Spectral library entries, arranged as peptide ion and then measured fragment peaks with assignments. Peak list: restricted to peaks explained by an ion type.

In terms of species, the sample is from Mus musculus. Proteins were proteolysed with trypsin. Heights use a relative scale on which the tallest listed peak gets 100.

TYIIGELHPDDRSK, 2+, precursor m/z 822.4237
1379.718 -- 8 "y12"
1266.640 -- 27 "y11"
1153.558 -- 53 "y10"
1139.577 -- 6 "b10"
1136.543 -- 5 "y10-H2O iso1"
1135.547 -- 4 "y10-H2O"
1096.539 -- 9 "y9"
967.494 -- 21 "y8"
927.494 -- 13 "b8"
899.495 -- 6 "a8"
854.412 -- 39 "y7"
836.400 -- 5 "y7-H2O"
813.917 -- 9 "p-NH3 2+"
813.417 -- 6 "p-H2O 2+"
790.430 -- 5 "b7"
740.366 -- 5 "b13-H2O 2+"
717.351 -- 76 "y6"
700.325 -- 6 "y6-NH3"
699.340 -- 6 "y6-H2O"
690.869 -- 16 "y12 2+ iso1"
690.366 -- 15 "y12 2+"
677.353 -- 12 "b6"
659.341 -- 7 "b6-H2O"
633.825 -- 17 "y11 2+"
620.300 -- 5 "y5"
577.283 -- 15 "y10 2+"
505.273 -- 34 "y4"
491.286 -- 5 "b4"
437.215 -- 3 "internal-GELH"
413.239 -- 5 "internal-IIGE"
390.245 -- 19 "y3"
378.202 -- 47 "b3"
300.154 -- 6 "internal-IGE"
284.196 -- 21 "internal-IIG"
265.118 -- 100 "b2"
251.149 -- 4 "internal-LH"
237.123 -- 50 "a2"
227.173 -- 4 "internal-II"
199.180 -- 7 "internal-II-CO"
171.112 -- 9 "internal-IG"
136.076 -- 12 "imm. Y"
129.102 -- 8 "y1-H2O"
110.072 -- 10 "imm. H"
Certainty: almost certain, 99%